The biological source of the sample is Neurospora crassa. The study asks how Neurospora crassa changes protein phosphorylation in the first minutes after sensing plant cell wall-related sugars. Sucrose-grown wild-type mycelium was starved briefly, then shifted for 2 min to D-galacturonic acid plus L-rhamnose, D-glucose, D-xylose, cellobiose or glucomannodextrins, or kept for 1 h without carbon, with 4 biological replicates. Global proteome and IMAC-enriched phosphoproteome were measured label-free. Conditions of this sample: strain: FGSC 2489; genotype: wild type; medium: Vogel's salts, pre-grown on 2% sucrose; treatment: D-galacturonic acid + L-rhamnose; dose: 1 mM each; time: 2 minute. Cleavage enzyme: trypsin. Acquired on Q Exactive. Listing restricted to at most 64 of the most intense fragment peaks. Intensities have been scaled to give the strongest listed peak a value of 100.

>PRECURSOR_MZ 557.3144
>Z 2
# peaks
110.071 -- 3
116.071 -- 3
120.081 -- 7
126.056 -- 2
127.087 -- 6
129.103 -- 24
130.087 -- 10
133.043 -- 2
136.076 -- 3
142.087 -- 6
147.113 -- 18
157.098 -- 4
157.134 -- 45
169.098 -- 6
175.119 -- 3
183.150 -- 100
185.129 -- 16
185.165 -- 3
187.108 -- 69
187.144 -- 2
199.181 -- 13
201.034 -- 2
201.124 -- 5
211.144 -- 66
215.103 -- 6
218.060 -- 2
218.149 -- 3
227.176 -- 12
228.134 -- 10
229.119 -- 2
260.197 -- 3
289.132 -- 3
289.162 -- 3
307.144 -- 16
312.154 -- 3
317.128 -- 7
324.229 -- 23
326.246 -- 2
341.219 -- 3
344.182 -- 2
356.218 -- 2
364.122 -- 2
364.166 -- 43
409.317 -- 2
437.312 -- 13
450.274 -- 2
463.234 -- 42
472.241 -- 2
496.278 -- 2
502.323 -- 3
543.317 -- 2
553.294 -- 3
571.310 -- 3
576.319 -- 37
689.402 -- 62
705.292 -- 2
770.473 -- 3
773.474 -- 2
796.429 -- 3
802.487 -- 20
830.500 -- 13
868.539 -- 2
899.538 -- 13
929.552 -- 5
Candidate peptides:
* DVPIILVGC(+57.02)K, probability 0.90
Formula: C50H88N12O14S | Precursor mass error: -10.9 ppm | Share of listed intensity explained: 77% | Bond coverage: 8 of 9 | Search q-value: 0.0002 | Taxon: Neurospora crassa | Stretches of unproven order: D1-V2
Matched peaks: 129.103 [y1-H2O]; 130.087 [y1-NH3]; 133.043 [immonium C(cam)]; 147.113 [y1]; 157.098 [internal VG]; 183.150 [internal PI-CO]; 187.108 [a2]; 199.181 [internal II-CO]; 211.144 [internal PI]; 215.103 [b2]; 218.060 [internal GC(+57.02)]; 227.176 [internal II]; 289.132 [y2-H2O]; 307.144 [y2]; 312.154 [b3]; 317.128 [internal VGC(+57.02)]; 324.229 [internal PII]; 326.246 [internal ILV]; 364.166 [y3]; 437.312 [internal PIIL]; 450.274 [y8++]; 463.234 [y4]; 576.319 [y5]; 689.402 [y6]; 802.487 [y7]; 899.538 [y8]